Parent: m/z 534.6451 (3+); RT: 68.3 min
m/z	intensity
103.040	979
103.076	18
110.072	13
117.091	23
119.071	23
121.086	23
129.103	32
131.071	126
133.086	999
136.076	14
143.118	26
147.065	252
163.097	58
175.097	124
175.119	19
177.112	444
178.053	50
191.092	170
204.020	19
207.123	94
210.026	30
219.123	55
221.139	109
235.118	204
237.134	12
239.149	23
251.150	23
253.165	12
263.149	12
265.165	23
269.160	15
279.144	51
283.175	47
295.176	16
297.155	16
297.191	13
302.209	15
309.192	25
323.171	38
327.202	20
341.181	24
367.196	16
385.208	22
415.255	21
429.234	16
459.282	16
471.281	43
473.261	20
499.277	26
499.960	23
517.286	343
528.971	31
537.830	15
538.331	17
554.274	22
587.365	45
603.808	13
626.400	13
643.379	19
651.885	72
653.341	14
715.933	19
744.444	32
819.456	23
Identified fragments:
y1: 175.119
b9-H2O++: 499.277
parent-NH3+++: 528.971
y8++: 537.830
y8++ isotope: 538.331
y4: 587.365
y10++: 651.885
y11++: 715.933
y12++: 744.444
y6: 819.456
Shortlist:
1) NGKEVLK[Methyl]TMWLLR 0.35

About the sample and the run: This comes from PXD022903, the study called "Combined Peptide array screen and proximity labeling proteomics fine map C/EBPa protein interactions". The origin of the sample is Homo sapiens. Sample conditions: strain: NB4; material: cells; extract: neutravidin pulldown of biotinylated proteins; method: BioID, label-free DDA, Q Exactive HF-X. Peptides were generated by digestion with trypsin. The peptide ions were fragmented by HCD.